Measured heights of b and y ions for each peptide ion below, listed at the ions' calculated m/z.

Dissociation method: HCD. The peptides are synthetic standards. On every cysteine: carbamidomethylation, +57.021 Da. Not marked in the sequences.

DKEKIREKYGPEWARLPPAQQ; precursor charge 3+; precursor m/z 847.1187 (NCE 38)
147.076 ... 10000 y1
244.129 ... 4324 b2
275.135 ... 1216 y2
373.172 ... 2297 b3
443.225 ... 1216 y4
501.267 ... 676 b4
514.298 ... 676 b8^2
540.278 ... 4729 y5
595.830 ... 676 b9^2
614.351 ... 811 b5
624.341 ... 1621 b10^2
770.452 ... 540 b6
809.463 ... 1621 y7
865.947 ... 1081 b14^2
899.495 ... 946 b7
943.997 ... 2837 b15^2
1020.045 ... 811 y17^2
1027.589 ... 811 b8
1066.579 ... 1487 y9
1084.092 ... 946 y18^2
1133.111 ... 1216 b19^2
1148.614 ... 1351 y19^2
1247.674 ... 811 b10

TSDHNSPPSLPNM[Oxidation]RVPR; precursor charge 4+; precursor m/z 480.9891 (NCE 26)
189.087 ... 200 b2
295.829 ... 300 y7^3
321.628 ... 600 b6^2
370.154 ... 700 b7^2
394.885 ... 400 y10^3
418.680 ... 200 b8^2
427.236 ... 2600 y11^3
443.240 ... 2900 y7^2
462.196 ... 100 b9^2
499.782 ... 500 y8^2
539.947 ... 100 y14^3
543.298 ... 3301 y9^2
555.216 ... 300 b5
578.290 ... 600 y15^3
591.824 ... 10000 y10^2
607.300 ... 1000 y16^3
640.351 ... 1400 y11^2
642.248 ... 3000 b6
683.867 ... 200 y12^2
739.301 ... 200 b7
740.888 ... 100 y13^2
923.385 ... 100 b9

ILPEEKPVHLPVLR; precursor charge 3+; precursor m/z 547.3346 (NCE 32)
175.119 ... 700 y1
227.175 ... 1700 b2
242.666 ... 500 y4^2
288.203 ... 100 y2
299.208 ... 200 y5^2
367.737 ... 700 y6^2
484.324 ... 6802 y4
522.298 ... 200 b9^2
529.845 ... 1200 y9^2
594.367 ... 1500 y10^2
597.408 ... 1700 y5
658.888 ... 1400 y11^2
707.414 ... 10000 y12^2
734.467 ... 900 y6
763.956 ... 300 y13^2
833.536 ... 200 y7
930.588 ... 4900 y8
1058.683 ... 200 y9
1187.726 ... 300 y10

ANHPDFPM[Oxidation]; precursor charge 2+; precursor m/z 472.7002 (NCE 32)
166.053 ... 4099 y1
186.087 ... 200 b2
263.106 ... 10000 y2
268.117 ... 100 b5^2
323.146 ... 5498 b3
390.177 ... 200 b7^2
410.174 ... 400 y3
420.199 ... 200 b4
535.226 ... 2800 b5
622.254 ... 200 y5
682.294 ... 5400 b6

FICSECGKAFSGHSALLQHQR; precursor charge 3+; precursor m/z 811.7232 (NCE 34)
175.119 ... 3899 y1
261.160 ... 4199 b2
303.178 ... 2400 y2
421.190 ... 2600 b3
440.236 ... 4199 y3
545.299 ... 1200 y9^2
568.295 ... 4800 y4
617.326 ... 900 y11^2
681.379 ... 5698 y5
690.860 ... 600 y12^2
726.379 ... 1200 y13^2
790.426 ... 1500 y14^2
794.463 ... 4800 y6
818.937 ... 3101 y15^2
820.353 ... 800 b15^2
865.500 ... 5898 y7
898.952 ... 3501 y16^2
952.532 ... 10000 y8
963.474 ... 1000 y17^2
1006.990 ... 5098 y18^2
1087.005 ... 6802 y19^2
1089.591 ... 2200 y9
1146.613 ... 3201 y10
1233.645 ... 5298 y11
1380.713 ... 3899 y12
1451.750 ... 4199 y13

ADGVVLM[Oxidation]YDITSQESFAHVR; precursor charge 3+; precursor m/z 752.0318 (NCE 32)
175.119 ... 2500 y1
187.071 ... 2600 b2
244.093 ... 8101 b3
274.187 ... 1500 y2
343.161 ... 5498 b4
358.696 ... 1000 y6^2
411.246 ... 3101 y3
442.230 ... 1200 b5
482.283 ... 3601 y4
530.762 ... 1400 y9^2
629.352 ... 3000 y5
637.828 ... 1801 y11^2
716.384 ... 4800 y6
776.873 ... 2900 y13^2
845.426 ... 6699 y7
850.391 ... 3799 y14^2
906.933 ... 2800 y15^2
956.467 ... 3101 y16^2
973.485 ... 4800 y8
1060.517 ... 6201 y9
1161.565 ... 10000 y10
1274.649 ... 3301 y11
1389.676 ... 3401 y12
1552.739 ... 1899 y13

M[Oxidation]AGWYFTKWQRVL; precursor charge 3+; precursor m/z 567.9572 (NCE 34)
132.102 ... 600 y1
219.080 ... 2400 b2
231.170 ... 200 y2
276.101 ... 600 b3
351.208 ... 300 y5^2
387.271 ... 1300 y3
415.256 ... 1400 y6^2
462.181 ... 200 b4
465.780 ... 1400 y7^2
515.330 ... 3899 y4
539.314 ... 2300 y8^2
620.846 ... 2400 y9^2
625.244 ... 200 b5
701.409 ... 10000 y5
713.885 ... 600 y10^2
742.396 ... 1801 y11^2
777.914 ... 900 y12^2
829.504 ... 2900 y6
930.552 ... 3301 y7
1077.620 ... 2200 y8
1240.684 ... 900 y9